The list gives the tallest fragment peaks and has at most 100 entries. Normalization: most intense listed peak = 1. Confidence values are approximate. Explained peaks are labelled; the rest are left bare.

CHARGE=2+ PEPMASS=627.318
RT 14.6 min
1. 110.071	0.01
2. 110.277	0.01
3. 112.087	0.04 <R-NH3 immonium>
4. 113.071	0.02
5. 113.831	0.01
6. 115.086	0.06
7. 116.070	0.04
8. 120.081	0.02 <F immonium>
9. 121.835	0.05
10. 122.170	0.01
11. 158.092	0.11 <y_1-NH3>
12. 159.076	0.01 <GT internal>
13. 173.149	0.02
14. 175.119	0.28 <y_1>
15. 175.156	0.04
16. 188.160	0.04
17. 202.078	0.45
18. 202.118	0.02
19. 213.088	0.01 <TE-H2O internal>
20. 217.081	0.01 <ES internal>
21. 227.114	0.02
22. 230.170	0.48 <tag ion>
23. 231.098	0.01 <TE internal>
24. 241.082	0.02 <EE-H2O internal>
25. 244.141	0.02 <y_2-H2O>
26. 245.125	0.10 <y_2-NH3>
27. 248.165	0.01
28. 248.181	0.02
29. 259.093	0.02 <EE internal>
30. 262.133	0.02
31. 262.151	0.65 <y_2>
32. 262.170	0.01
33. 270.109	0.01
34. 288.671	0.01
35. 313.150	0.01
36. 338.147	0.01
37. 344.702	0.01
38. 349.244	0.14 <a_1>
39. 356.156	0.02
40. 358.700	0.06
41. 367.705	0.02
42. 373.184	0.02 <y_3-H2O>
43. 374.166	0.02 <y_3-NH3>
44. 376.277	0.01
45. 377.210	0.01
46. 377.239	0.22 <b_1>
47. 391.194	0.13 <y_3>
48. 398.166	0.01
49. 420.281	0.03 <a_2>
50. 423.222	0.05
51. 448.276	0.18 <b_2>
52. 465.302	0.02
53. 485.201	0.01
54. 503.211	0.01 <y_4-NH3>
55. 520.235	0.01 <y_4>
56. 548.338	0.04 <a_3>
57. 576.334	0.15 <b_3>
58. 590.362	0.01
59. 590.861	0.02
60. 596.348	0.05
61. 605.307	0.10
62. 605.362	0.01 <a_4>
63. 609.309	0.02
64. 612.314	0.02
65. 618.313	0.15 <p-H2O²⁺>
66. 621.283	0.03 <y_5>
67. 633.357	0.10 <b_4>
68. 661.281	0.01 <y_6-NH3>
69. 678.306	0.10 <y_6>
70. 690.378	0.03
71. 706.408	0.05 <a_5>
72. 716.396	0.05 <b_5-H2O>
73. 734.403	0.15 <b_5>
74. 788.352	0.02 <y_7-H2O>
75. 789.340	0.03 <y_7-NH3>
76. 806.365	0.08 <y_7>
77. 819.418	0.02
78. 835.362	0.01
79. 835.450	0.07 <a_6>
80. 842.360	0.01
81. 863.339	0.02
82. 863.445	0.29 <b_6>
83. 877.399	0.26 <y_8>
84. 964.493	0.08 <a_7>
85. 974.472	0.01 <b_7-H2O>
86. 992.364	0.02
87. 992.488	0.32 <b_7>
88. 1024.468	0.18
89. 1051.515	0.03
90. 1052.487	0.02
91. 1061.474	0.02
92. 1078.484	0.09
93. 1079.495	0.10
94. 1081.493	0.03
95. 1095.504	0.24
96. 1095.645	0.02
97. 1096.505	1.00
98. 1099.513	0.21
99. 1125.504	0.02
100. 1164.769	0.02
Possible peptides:
- [TMT6plex]-FAQGTEESR: 99%
Molecular formula: C50[13C]4H85N14[15N]O19
Monoisotopic mass: 1252.6251 Da
Explained intensity: 57%
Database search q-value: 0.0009
Observed mass: 1252.621 Da
Order not fixed by the main ion series: none

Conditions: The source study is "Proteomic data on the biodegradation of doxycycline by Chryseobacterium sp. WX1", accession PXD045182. The origin of the sample is Chryseobacterium sp. P567. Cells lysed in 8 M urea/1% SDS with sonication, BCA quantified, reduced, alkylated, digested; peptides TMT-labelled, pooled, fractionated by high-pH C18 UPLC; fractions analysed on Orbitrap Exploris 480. The sample: strain: WX1; material: cells; time: 24 h; medium: doxycycline degradation medium. The digest was prepared with trypsin. Measured on Orbitrap Exploris 480 (HCD).